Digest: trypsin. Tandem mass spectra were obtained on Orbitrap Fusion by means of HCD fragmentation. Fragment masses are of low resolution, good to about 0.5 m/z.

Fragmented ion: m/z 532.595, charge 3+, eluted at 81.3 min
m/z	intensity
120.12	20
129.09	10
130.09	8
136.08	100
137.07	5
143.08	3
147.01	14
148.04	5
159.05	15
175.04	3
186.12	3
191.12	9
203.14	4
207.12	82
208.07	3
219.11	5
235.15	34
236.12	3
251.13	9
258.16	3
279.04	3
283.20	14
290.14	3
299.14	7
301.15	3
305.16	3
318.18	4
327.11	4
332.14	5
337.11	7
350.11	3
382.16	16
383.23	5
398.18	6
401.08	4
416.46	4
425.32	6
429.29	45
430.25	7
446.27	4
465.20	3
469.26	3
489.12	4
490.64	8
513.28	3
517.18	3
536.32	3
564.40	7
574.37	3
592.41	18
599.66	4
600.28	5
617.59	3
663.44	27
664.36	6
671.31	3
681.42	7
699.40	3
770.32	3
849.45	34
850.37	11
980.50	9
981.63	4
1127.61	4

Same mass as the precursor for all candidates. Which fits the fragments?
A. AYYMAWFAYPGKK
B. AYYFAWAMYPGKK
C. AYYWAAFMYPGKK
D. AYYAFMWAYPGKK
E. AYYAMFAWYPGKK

D, i.e. AYYAFMWAYPGKK. Totals of matched b and y ions: 10 for A, 10 for B, 8 for C, 16 for D and 14 for E.

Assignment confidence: very high
Peak labels: 136.08 [Y immonium] | 207.12 [a2] | 429.29 [y4] | 235.15 [b2] | 849.45 [y7] | 663.44 [y6] | 120.12 [F immonium] | 592.41 [y5] | 159.05 [W immonium] | 147.01 [y1] | 850.37 [y7 M+1] | 129.09 [y1-H2O] | 980.50 [y8] | 490.64 [y8^2+] | 564.40 [y9^2+] | 430.25 [y4 M+1] | 681.42 [y11^2+] | 398.18 [b3] | 425.32 [y7^2+] | 664.36 [y6 M+1] | 1127.61 [y9] | 981.63 [y8 M+1] | 469.26 [b4] | 258.16 [y2-NH3] | 574.37 [y5-H2O]